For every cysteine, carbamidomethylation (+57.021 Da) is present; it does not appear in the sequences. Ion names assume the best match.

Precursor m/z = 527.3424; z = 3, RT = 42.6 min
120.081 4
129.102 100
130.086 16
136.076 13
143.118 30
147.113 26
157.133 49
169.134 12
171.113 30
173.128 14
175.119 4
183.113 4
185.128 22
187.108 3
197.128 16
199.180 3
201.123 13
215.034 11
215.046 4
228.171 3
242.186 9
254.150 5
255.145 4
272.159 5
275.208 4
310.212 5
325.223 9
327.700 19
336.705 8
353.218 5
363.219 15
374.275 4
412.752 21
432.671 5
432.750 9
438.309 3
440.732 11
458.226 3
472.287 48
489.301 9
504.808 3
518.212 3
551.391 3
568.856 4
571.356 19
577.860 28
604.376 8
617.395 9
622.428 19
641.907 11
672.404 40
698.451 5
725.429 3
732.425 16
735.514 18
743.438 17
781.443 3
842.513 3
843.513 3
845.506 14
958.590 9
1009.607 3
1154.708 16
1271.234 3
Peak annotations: 129.10 y1-18; 130.09 y1-17; 147.11 y1; 157.13 a2; 185.13 b2; 275.21 y2; 310.21 internal PVI; 325.22 internal KPV; 374.28 y3; 438.31 internal IKPV; 458.23 internal DKDV; 489.30 y4; 568.86 y10-18^2+; 577.86 y10^2+; 617.40 y5; 622.43 b6; 641.91 y11^2+; 698.45 y12^2+; 732.43 y6; 735.51 b7; 845.51 y7; 958.59 y8; 1154.71 y10
Best match: AIIKPVIIDKDVKK 0.99
PTMs: none
Elemental formula: C74H134N18O19
Precursor error: -1.2 ppm
Matched intensity: 47%
Cleavages seen: 11 of 13
Stretches of unproven order: A1-I2, P5-V6

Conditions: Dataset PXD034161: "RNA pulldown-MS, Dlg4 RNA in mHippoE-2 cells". The sample is from Mus musculus. Experimental condition: strain: mHippoE-2; material: hippocampal cell line lysate; extract: RNA pulldown, streptavidin-agarose, biotin elution. The peptides result from digestion with trypsin. The measurements were made on Q Exactive HF.